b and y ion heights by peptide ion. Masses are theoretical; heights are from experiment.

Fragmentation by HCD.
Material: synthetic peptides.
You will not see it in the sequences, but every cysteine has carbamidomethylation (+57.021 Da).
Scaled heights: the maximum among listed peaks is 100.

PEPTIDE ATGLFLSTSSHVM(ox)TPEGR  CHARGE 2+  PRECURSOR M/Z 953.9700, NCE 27
173.092 Th / 5 [b2]
230.114 Th / 9 [b3]
232.140 Th / 32 [y2]
343.198 Th / 26 [b4]
458.236 Th / 60 [y4]
490.266 Th / 29 [b5]
559.283 Th / 39 [y5]
603.350 Th / 23 [b6]
652.799 Th / 24 [y12(2+)]
690.382 Th / 5 [b7]
706.319 Th / 38 [y6]
709.341 Th / 26 [y13(2+)]
782.875 Th / 35 [y14(2+)]
791.430 Th / 5 [b8]
805.387 Th / 38 [y7]
839.417 Th / 10 [y15(2+)]
867.928 Th / 27 [y16(2+)]
878.462 Th / 11 [b9]
918.451 Th / 7 [y17(2+)]
942.446 Th / 29 [y8]
965.494 Th / 9 [b10]
1029.478 Th / 28 [y9]
1102.553 Th / 13 [b11]
1116.510 Th / 40 [y10]
1201.621 Th / 25 [b12]
1217.558 Th / 40 [y11]
1304.590 Th / 100 [y12]
1348.657 Th / 9 [b13]
1417.674 Th / 43 [y13]
1449.704 Th / 20 [b14]
1564.742 Th / 18 [y14]
1675.800 Th / 8 [b16]

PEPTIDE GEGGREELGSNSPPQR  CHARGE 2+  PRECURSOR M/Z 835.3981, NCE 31
175.119 Th / 16 [y1]
457.215 Th / 5 [b5]
497.283 Th / 32 [y4]
584.315 Th / 5 [y5]
715.301 Th / 11 [b7]
742.366 Th / 100 [y14(2+)]
828.385 Th / 11 [b8]
842.411 Th / 16 [y8]
955.496 Th / 21 [y9]
1084.538 Th / 5 [y10]
1086.481 Th / 5 [b11]
1173.513 Th / 21 [b12]
1213.581 Th / 11 [y11]
1495.677 Th / 5 [b15]

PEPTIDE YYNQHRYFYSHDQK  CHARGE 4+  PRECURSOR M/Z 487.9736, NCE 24
147.113 Th / 7 [y1]
264.132 Th / 4 [y4(2+)]
275.171 Th / 24 [y2]
307.648 Th / 2 [y5(2+)]
327.134 Th / 8 [b2]
390.198 Th / 3 [y3]
415.200 Th / 4 [y9(3+)]
431.701 Th / 2 [b6(2+)]
460.886 Th / 7 [y10(3+)]
503.573 Th / 2 [y11(3+)]
520.565 Th / 4 [b11(3+)]
527.257 Th / 4 [y4]
541.587 Th / 100 [y12(3+)]
558.908 Th / 78 [b12(3+)]
595.941 Th / 92 [y13(3+)]
601.594 Th / 7 [b13(3+)]
614.289 Th / 9 [y5]
622.296 Th / 2 [y9(2+)]
690.826 Th / 11 [y10(2+)]
711.815 Th / 6 [b10(2+)]
777.353 Th / 3 [y6]

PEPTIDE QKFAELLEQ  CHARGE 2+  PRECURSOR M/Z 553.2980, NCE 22
147.076 Th / 100 [y1]
257.161 Th / 2 [b2]
276.119 Th / 47 [y2]
389.203 Th / 23 [y3]
404.229 Th / 2 [b3]
415.742 Th / 4 [b7(2+)]
475.266 Th / 6 [b4]
480.263 Th / 17 [b8(2+)]
502.287 Th / 19 [y4]
604.309 Th / 11 [b5]
631.330 Th / 9 [y5]
702.367 Th / 2 [y6]
717.393 Th / 15 [b6]
830.477 Th / 38 [b7]
849.435 Th / 9 [y7]
959.520 Th / 49 [b8]

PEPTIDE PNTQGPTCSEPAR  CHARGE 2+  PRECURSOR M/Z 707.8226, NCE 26
175.119 Th / 6 [y1]
212.103 Th / 47 [b2]
313.151 Th / 29 [b3]
343.209 Th / 35 [y3]
441.209 Th / 33 [b4]
459.211 Th / 3 [y8(2+)]
472.251 Th / 5 [y4]
487.722 Th / 3 [y9(2+)]
498.231 Th / 12 [b5]
551.751 Th / 7 [y10(2+)]
559.283 Th / 14 [y5]
602.275 Th / 17 [y11(2+)]
659.296 Th / 10 [y12(2+)]
719.314 Th / 12 [y6]
820.362 Th / 4 [y7]
856.362 Th / 2 [b8]
917.415 Th / 50 [y8]
943.394 Th / 1 [b9]
974.436 Th / 100 [y9]
1072.436 Th / 12 [b10]
1102.495 Th / 26 [y10]
1203.542 Th / 40 [y11]
1240.526 Th / 3 [b12]
1317.585 Th / 5 [y12]

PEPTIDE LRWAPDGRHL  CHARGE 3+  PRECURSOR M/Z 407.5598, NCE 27
132.102 Th / 14 [y1]
228.640 Th / 3 [b3(2+)]
241.645 Th / 100 [y4(2+)]
264.158 Th / 5 [b4(2+)]
269.161 Th / 4 [y2]
270.192 Th / 12 [b2]
312.684 Th / 2 [b5(2+)]
347.685 Th / 54 [y6(2+)]
370.198 Th / 2 [b6(2+)]
383.204 Th / 2 [y7(2+)]
425.262 Th / 2 [y3]
456.272 Th / 19 [b3]
476.243 Th / 1 [y8(2+)]
476.759 Th / 22 [b8(2+)]
482.283 Th / 37 [y4]
527.309 Th / 87 [b4]
545.289 Th / 40 [b9(2+)]
554.294 Th / 18 [y9(2+)]
597.310 Th / 54 [y5]
694.363 Th / 44 [y6]
739.389 Th / 55 [b6]
952.511 Th / 3 [b8]

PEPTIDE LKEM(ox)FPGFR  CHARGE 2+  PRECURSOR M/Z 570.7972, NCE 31
175.119 Th / 9 [y1]
242.186 Th / 25 [b2]
322.187 Th / 2 [y2]
371.229 Th / 13 [b3]
379.209 Th / 5 [y3]
476.262 Th / 45 [y4]
514.255 Th / 77 [y8(2+)]
518.264 Th / 2 [b4]
623.330 Th / 27 [y5]
665.333 Th / 2 [b5]
770.365 Th / 28 [y6]
899.408 Th / 100 [y7]
1027.503 Th / 5 [y8]

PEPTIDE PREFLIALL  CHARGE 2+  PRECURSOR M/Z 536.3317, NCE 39
132.102 Th / 16 [y1]
245.186 Th / 20 [y2]
254.161 Th / 6 [b2]
265.640 Th / 2 [b4(2+)]
322.182 Th / 6 [b5(2+)]
378.724 Th / 2 [b6(2+)]
383.204 Th / 3 [b3]
530.272 Th / 12 [b4]
643.356 Th / 76 [b5]
756.440 Th / 58 [b6]
827.477 Th / 100 [b7]
940.561 Th / 10 [b8]

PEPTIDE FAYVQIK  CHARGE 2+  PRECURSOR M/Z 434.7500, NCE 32
147.113 Th / 14 [y1]
219.113 Th / 38 [b2]
260.197 Th / 34 [y2]
325.697 Th / 3 [y5(2+)]
382.176 Th / 6 [b3]
388.255 Th / 32 [y3]
487.324 Th / 48 [y4]
650.387 Th / 100 [y5]
721.424 Th / 68 [y6]

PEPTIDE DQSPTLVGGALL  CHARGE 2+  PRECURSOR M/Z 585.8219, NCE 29
132.102 Th / 61 [y1]
244.093 Th / 56 [b2]
245.186 Th / 100 [y2]
316.223 Th / 8 [y3]
331.125 Th / 27 [b3]
430.266 Th / 32 [y5]
529.225 Th / 5 [b5]
529.334 Th / 36 [y6]
642.309 Th / 28 [b6]
741.378 Th / 41 [b7]
798.399 Th / 7 [b8]
840.519 Th / 15 [y9]
855.421 Th / 32 [b9]
926.458 Th / 73 [b10]
1039.542 Th / 11 [b11]

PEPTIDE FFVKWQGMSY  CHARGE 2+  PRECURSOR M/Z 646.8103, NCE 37
182.081 Th / 100 [y1]
269.113 Th / 93 [y2]
295.144 Th / 68 [b2]
394.213 Th / 11 [b3]
400.154 Th / 3 [y3]
457.175 Th / 1 [y4]
522.307 Th / 2 [b4]
585.234 Th / 5 [y5]
708.387 Th / 9 [b5]
771.313 Th / 5 [y6]
836.445 Th / 2 [b6]
893.467 Th / 14 [b7]
899.408 Th / 14 [y7]
998.476 Th / 8 [y8]
1024.507 Th / 2 [b8]
1145.545 Th / 1 [y9]